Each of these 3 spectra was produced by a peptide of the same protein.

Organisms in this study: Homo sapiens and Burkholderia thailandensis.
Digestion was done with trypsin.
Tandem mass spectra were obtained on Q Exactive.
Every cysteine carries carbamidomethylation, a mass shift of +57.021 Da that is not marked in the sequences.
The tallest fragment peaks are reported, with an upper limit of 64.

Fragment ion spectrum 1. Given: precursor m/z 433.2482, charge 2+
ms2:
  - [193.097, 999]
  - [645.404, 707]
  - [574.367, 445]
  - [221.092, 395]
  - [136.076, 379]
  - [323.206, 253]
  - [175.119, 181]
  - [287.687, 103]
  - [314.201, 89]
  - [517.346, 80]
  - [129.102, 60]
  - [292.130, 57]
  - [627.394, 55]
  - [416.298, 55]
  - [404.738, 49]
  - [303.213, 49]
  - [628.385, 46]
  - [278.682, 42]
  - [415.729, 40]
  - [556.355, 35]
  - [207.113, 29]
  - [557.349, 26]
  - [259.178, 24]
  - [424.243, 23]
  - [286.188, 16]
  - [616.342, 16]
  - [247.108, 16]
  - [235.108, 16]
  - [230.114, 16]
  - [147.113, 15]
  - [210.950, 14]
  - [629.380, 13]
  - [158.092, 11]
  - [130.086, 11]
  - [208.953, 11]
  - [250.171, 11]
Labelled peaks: 175.119: y1, 303.213: y2, 416.298: y3, 517.346: y4, 259.178: y4(2+), 574.367: y5, 287.687: y5(2+), 645.404: y6, 323.206: y6(2+), 404.738: y7(2+), 221.092: b2, 292.130: b3, 158.092: y1-17, 286.188: y2-17, 250.171: y4-18(2+), 556.355: y5-18, 278.682: y5-18(2+), 627.394: y6-18, 314.201: y6-18(2+), 193.097: a2, 424.243: precursor-18(2+), 207.113: internal YA-28, 230.114: internal AGT, 235.108: internal YA, 136.076: Imm-Y
Assignment: GYAGTIKR - 0.99

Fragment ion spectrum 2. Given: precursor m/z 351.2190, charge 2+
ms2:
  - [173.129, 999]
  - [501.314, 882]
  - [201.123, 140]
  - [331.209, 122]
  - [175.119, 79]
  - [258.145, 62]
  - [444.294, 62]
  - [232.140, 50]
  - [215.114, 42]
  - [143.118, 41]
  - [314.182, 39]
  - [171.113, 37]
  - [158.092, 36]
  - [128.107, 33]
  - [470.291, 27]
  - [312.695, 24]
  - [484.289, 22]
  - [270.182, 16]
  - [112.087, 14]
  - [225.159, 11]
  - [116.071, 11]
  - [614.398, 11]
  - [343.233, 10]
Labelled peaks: 175.119: y1, 232.140: y2, 331.209: y3, 444.294: y4, 501.314: y5, 614.398: y6, 201.123: b2, 258.145: b3, 158.092: y1-17, 215.114: y2-17, 314.182: y3-17, 484.289: y5-17, 173.129: a2, 143.118: internal LG-28, 171.113: internal LG, 270.182: internal GLV, 112.087: Imm-R-17
Assignment: SLGLVGR - 0.99

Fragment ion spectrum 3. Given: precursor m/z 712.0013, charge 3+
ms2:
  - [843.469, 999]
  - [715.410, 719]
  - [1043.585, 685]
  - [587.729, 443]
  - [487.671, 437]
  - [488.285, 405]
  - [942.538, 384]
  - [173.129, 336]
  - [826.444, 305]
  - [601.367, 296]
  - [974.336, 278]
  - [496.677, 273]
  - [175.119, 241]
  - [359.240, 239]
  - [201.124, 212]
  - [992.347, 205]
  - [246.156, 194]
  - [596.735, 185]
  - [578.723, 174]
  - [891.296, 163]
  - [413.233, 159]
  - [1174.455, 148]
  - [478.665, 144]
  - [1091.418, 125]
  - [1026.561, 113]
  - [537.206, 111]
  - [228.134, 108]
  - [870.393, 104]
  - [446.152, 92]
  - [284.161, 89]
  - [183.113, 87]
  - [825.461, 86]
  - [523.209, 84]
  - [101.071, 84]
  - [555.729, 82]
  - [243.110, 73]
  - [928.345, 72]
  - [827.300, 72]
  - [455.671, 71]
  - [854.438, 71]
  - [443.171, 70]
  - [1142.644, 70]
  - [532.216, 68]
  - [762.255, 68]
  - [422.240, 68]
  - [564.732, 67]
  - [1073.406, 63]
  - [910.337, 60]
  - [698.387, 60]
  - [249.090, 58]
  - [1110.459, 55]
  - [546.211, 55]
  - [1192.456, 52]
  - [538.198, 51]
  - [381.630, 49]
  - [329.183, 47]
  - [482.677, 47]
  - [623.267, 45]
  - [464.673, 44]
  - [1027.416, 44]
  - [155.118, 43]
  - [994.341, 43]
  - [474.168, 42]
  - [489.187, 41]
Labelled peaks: 175.119: y1, 246.156: y2, 359.240: y3, 488.285: y4, 601.367: y5, 715.410: y6, 843.469: y7, 422.240: y7(2+), 942.538: y8, 1043.585: y9, 1142.644: y10, 249.090: b2, 443.171: b4, 762.255: b7, 381.630: b7(2+), 891.296: b8, 446.152: b8(2+), 992.347: b9, 496.677: b9(2+), 1091.418: b10, 546.211: b10(2+), 1192.456: b11, 596.735: b11(2+), 698.387: y6-17, 825.461: y7-18, 826.444: y7-17, 413.233: y7-18(2+), 1026.561: y9-17, 827.300: b8-64, 928.345: b9-64, 974.336: b9-18, 487.671: b9-18(2+), 1027.416: b10-64, 1073.406: b10-18, 537.206: b10-18(2+), 1174.455: b11-18, 587.729: b11-18(2+), 173.129: internal TV-28, 183.113: internal TV-18, 201.124: internal TV, 228.134: internal VQ, 243.110: internal QN, 329.183: internal TVQ, 101.071: Imm-Q
Assignment: M[+15.9949]TGHM[+15.9949]GDETVTVQNLEIAR - 0.99

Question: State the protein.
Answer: Large ribosomal subunit protein uL3 (rplC, Q2SU27, Burkholderia thailandensis).

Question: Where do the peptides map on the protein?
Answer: SLGLVGR (2-8), GYAGTIKR (120-127), MTGHMGDETVTVQNLEIAR (164-182).

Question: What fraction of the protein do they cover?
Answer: 34 of 219 residues; coverage 16%.